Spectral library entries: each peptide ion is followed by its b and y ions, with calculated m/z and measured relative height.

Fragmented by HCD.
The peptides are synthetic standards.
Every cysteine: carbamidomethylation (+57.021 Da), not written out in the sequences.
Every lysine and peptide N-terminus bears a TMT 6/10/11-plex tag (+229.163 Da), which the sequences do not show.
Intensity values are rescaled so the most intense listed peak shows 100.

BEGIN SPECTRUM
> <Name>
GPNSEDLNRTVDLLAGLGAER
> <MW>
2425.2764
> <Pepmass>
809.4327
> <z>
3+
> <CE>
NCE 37
mz 175.119 abund 64 y1+
mz 287.192 abund 22 b1+
mz 304.162 abund 5 y2+
mz 375.199 abund 3 y3+
mz 384.244 abund 3 b2+
mz 432.220 abund 11 y4+
mz 498.287 abund 14 b3+
mz 545.304 abund 6 y5+
mz 557.317 abund 6 y11++
mz 585.319 abund 17 b4+
mz 602.326 abund 22 y6+
mz 606.812 abund 10 b9++
mz 657.336 abund 5 b10++
mz 673.363 abund 33 y7+
mz 706.870 abund 6 b11++
mz 714.362 abund 15 b5+
mz 764.384 abund 93 b12++
mz 786.447 abund 24 y8+
mz 799.455 abund 58 y15++
mz 820.926 abund 24 b13++
mz 829.389 abund 89 b6+
mz 856.968 abund 11 y16++
mz 877.468 abund 17 b14++
mz 899.531 abund 100 y9+
mz 912.986 abund 12 b15++
mz 921.489 abund 3 y17++
mz 941.497 abund 33 b16++
mz 942.473 abund 18 b7+
mz 965.005 abund 4 y18++
mz 998.039 abund 5 b17++
mz 1014.558 abund 30 y10+
mz 1026.550 abund 12 b18++
mz 1056.516 abund 12 b8+
mz 1062.068 abund 5 b19++
mz 1070.553 abund 10 y20++
mz 1113.626 abund 17 y11+
mz 1126.590 abund 20 b20++
mz 1214.674 abund 25 y12+
mz 1824.965 abund 1 b15+
END SPECTRUM

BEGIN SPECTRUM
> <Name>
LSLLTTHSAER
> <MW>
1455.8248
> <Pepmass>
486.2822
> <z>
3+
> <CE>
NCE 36
mz 175.119 abund 47 y1+
mz 300.148 abund 42 y5++
mz 343.254 abund 10 b1+
mz 350.672 abund 13 y6++
mz 375.199 abund 12 y3+
mz 401.196 abund 6 y7++
mz 430.286 abund 36 b2+
mz 462.231 abund 93 y4+
mz 541.824 abund 4 b8++
mz 543.370 abund 100 b3+
mz 599.290 abund 50 y5+
mz 656.454 abund 48 b4+
mz 700.337 abund 25 y6+
mz 757.502 abund 25 b5+
mz 801.385 abund 20 y7+
mz 858.550 abund 8 b6+
END SPECTRUM

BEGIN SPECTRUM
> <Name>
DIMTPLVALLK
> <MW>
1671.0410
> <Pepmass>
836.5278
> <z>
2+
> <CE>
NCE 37
mz 345.197 abund 87 b1+
mz 376.276 abund 71 y1+
mz 458.281 abund 63 b2+
mz 489.360 abund 46 y2+
mz 589.322 abund 84 b3+
mz 602.444 abund 35 y3+
mz 673.481 abund 55 y4+
mz 690.369 abund 97 b4+
mz 772.549 abund 24 y5+
mz 787.422 abund 3 b5+
mz 885.633 abund 7 y6+
mz 900.506 abund 40 b6+
mz 982.686 abund 100 y7+
mz 999.575 abund 34 b7+
mz 1070.612 abund 32 b8+
mz 1083.734 abund 23 y8+
mz 1183.696 abund 23 b9+
mz 1214.774 abund 20 y9+
mz 1296.780 abund 10 b10+
mz 1327.858 abund 10 y10+
END SPECTRUM

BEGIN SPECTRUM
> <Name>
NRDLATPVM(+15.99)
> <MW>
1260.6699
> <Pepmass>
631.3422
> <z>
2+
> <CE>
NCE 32
mz 166.053 abund 41 y1+
mz 265.122 abund 11 y2+
mz 344.213 abund 2 b1+
mz 362.174 abund 54 y3+
mz 364.716 abund 4 b4++
mz 400.235 abund 10 b5++
mz 450.759 abund 44 b6++
mz 463.222 abund 9 y4+
mz 499.285 abund 33 b7++
mz 500.314 abund 4 b2+
mz 548.819 abund 100 b8++
mz 615.341 abund 28 b3+
mz 647.343 abund 3 y6+
mz 728.425 abund 5 b4+
mz 799.462 abund 22 b5+
mz 900.510 abund 80 b6+
mz 1096.631 abund 24 b8+
END SPECTRUM

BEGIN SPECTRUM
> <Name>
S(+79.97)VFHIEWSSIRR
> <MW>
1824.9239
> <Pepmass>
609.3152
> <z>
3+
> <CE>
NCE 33
mz 175.119 abund 100 y1+
mz 309.688 abund 5 y5++
mz 331.220 abund 4 y2+
mz 390.686 abund 86 b4++
mz 397.169 abund 17 b1+
mz 402.727 abund 76 y6++
mz 447.228 abund 19 b5++
mz 467.249 abund 9 y7++
mz 496.237 abund 4 b2+
mz 511.749 abund 40 b6++
mz 523.791 abund 33 y8++
mz 531.336 abund 6 y4+
mz 592.320 abund 22 y9++
mz 604.789 abund 8 b7++
mz 618.368 abund 20 y5+
mz 643.305 abund 28 b3+
mz 665.854 abund 10 y10++
mz 715.389 abund 24 y11++
mz 780.364 abund 20 b4+
mz 804.448 abund 22 y6+
mz 826.413 abund 16 b11++
mz 933.490 abund 20 y7+
END SPECTRUM

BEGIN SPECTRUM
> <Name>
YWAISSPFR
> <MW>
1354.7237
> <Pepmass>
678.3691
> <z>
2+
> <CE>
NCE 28
mz 175.119 abund 79 y1+
mz 393.234 abund 97 b1+
mz 419.240 abund 17 y3+
mz 506.272 abund 11 y4+
mz 579.313 abund 52 b2+
mz 593.304 abund 26 y5+
mz 650.350 abund 72 b3+
mz 706.388 abund 30 y6+
mz 763.434 abund 58 b4+
mz 777.425 abund 62 y7+
mz 850.466 abund 44 b5+
mz 937.498 abund 58 b6+
mz 963.505 abund 100 y8+
mz 1181.619 abund 25 b8+
END SPECTRUM

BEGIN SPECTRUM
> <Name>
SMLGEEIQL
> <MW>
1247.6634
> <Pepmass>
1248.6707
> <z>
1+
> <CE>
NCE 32
mz 260.160 abund 3 y2+
mz 317.202 abund 20 b1+
mz 448.243 abund 40 b2+
mz 561.327 abund 37 b3+
mz 618.348 abund 19 b4+
mz 747.391 abund 47 b5+
mz 876.433 abund 100 b6+
mz 989.518 abund 41 b7+
mz 1117.576 abund 24 b8+
END SPECTRUM

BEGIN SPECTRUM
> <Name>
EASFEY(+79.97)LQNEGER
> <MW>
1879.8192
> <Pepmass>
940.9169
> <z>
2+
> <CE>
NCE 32
mz 175.119 abund 85 y1+
mz 304.162 abund 7 y2+
mz 359.213 abund 100 b1+
mz 361.183 abund 83 y3+
mz 430.250 abund 60 b2+
mz 490.226 abund 19 y4+
mz 517.282 abund 42 b3+
mz 604.269 abund 24 y5+
mz 664.350 abund 26 b4+
mz 732.327 abund 15 y6+
mz 793.393 abund 52 b5+
mz 845.411 abund 16 y7+
mz 1036.423 abund 30 b6+
mz 1088.441 abund 19 y8+
mz 1149.507 abund 21 b7+
mz 1217.483 abund 9 y9+
mz 1277.565 abund 16 b8+
mz 1364.552 abund 14 y10+
mz 1391.608 abund 9 b9+
mz 1451.584 abund 21 y11+
mz 1520.651 abund 12 b10+
mz 1522.621 abund 26 y12+
mz 1577.672 abund 3 b11+
mz 1706.715 abund 18 b12+
END SPECTRUM

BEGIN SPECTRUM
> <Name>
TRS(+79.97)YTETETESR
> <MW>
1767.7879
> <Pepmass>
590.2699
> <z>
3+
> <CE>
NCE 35
mz 175.119 abund 28 y1+
mz 244.163 abund 25 b2++
mz 262.151 abund 100 y2+
mz 327.662 abund 31 b3++
mz 391.194 abund 4 y3+
mz 487.319 abund 3 b2+
mz 492.241 abund 30 y4+
mz 524.239 abund 11 b6++
mz 574.763 abund 4 b7++
mz 621.284 abund 18 y5+
mz 639.284 abund 7 b8++
mz 722.332 abund 35 y6+
mz 754.329 abund 9 b10++
mz 797.845 abund 4 b11++
mz 851.374 abund 22 y7+
mz 952.422 abund 15 y8+
mz 1115.485 abund 15 y9+
END SPECTRUM

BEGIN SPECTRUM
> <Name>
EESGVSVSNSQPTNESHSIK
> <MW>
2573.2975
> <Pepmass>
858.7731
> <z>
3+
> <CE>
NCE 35
mz 357.229 abund 19 y4++
mz 359.213 abund 19 b1+
mz 376.276 abund 78 y1+
mz 488.255 abund 16 b2+
mz 489.360 abund 40 y2+
mz 522.288 abund 8 y7++
mz 572.812 abund 12 y8++
mz 575.287 abund 11 b3+
mz 576.392 abund 100 y3+
mz 621.338 abund 63 y9++
mz 632.309 abund 47 b4+
mz 713.451 abund 43 y4+
mz 731.377 abund 85 b5+
mz 800.483 abund 29 y5+
mz 818.409 abund 86 b6+
mz 829.421 abund 9 y13++
mz 917.478 abund 57 b7+
mz 929.525 abund 17 y6+
mz 1004.510 abund 45 b8+
mz 1043.568 abund 14 y7+
mz 1118.553 abund 29 b9+
mz 1144.616 abund 18 y8+
mz 1205.585 abund 32 b10+
mz 1241.669 abund 85 y9+
mz 1333.643 abund 49 b11+
END SPECTRUM

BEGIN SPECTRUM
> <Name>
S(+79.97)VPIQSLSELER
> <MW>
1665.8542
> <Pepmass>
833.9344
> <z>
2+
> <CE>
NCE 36
mz 175.119 abund 83 y1+
mz 304.162 abund 10 y2+
mz 397.169 abund 52 b1+
mz 417.246 abund 32 y3+
mz 496.237 abund 5 b2+
mz 546.288 abund 7 y4+
mz 633.320 abund 13 y5+
mz 706.374 abund 12 b4+
mz 746.404 abund 8 y6+
mz 833.436 abund 23 y7+
mz 834.432 abund 20 b5+
mz 961.495 abund 18 y8+
mz 1034.548 abund 2 b7+
mz 1074.579 abund 9 y9+
mz 1171.632 abund 100 y10+
mz 1270.700 abund 17 y11+
END SPECTRUM

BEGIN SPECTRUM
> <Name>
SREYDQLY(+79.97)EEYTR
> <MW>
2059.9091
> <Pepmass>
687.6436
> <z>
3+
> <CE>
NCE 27
mz 175.119 abund 10 y1+
mz 237.155 abund 2 b2++
mz 276.167 abund 4 y2+
mz 301.677 abund 3 b3++
mz 383.208 abund 6 b4++
mz 439.230 abund 9 y3+
mz 440.722 abund 100 b5++
mz 504.751 abund 15 b6++
mz 527.218 abund 1 y7++
mz 561.293 abund 9 b7++
mz 568.273 abund 6 y4+
mz 682.808 abund 8 b8++
mz 697.315 abund 4 y5+
mz 747.329 abund 7 b9++
mz 811.850 abund 13 b10++
mz 893.382 abund 3 b11++
mz 940.345 abund 4 y6+
mz 943.906 abund 2 b12++
mz 1053.429 abund 4 y7+
mz 1181.487 abund 3 y8+
mz 1296.514 abund 1 y9+
END SPECTRUM